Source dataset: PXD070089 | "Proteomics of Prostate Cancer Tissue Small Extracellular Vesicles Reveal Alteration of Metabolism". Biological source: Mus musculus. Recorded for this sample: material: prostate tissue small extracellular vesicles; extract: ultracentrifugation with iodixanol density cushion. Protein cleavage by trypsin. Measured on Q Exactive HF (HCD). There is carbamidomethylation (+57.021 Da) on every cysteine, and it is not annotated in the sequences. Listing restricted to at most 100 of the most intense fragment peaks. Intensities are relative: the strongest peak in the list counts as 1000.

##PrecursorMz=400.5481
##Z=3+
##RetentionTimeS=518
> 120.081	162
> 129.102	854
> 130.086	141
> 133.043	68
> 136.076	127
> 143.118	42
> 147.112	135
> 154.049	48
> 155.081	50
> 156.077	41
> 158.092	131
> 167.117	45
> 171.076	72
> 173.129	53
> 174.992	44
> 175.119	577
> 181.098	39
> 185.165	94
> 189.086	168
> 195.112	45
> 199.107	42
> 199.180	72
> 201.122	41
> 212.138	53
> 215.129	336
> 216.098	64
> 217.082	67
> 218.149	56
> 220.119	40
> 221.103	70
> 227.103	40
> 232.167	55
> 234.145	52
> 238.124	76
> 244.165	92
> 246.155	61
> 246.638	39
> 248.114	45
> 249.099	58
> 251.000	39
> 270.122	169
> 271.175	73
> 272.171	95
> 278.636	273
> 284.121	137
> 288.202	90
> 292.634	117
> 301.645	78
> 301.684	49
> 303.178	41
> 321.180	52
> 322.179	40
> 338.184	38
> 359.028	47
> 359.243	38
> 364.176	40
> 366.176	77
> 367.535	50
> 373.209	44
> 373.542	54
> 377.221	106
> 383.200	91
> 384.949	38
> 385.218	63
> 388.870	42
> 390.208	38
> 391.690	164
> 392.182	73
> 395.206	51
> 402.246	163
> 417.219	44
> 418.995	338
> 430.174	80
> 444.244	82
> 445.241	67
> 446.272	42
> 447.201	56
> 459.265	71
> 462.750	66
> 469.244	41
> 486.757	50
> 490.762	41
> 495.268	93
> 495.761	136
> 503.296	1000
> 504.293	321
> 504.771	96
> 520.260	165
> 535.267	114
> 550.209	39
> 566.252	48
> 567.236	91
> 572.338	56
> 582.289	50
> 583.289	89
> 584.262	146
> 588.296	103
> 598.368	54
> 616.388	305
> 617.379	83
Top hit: KM[+15.9949]GNHLTNLR
Conf.: 99%
Close rivals: n/a
Mods: oxidation on M2
Molecular formula: C49H86N18O15S
Calculated monoisotopic mass: 1198.6241 Da
Share of listed intensity explained: 30%
Cleavages seen: 7 of 9
Neutral mass: 1198.622 Da
Order taken from the database: K1-M2, G3-N4
Peak labels: 158.092 y1-NH3 | 175.119 y1 | 212.138 b2-CH4SO | 271.175 y2-NH3 | 284.121 b5-NH3(2+) | 288.202 y2 | 292.634 b5(2+) | 377.221 y6(2+) | 385.218 y3-NH3 | 402.246 y3 | 430.174 b4-NH3 | 447.201 b4 | 462.750 y8(2+) | 503.296 y4 | 520.260 b5-CH4SO | 566.252 b5-H2O | 567.236 b5-NH3 | 584.262 b5 | 598.368 y5-H2O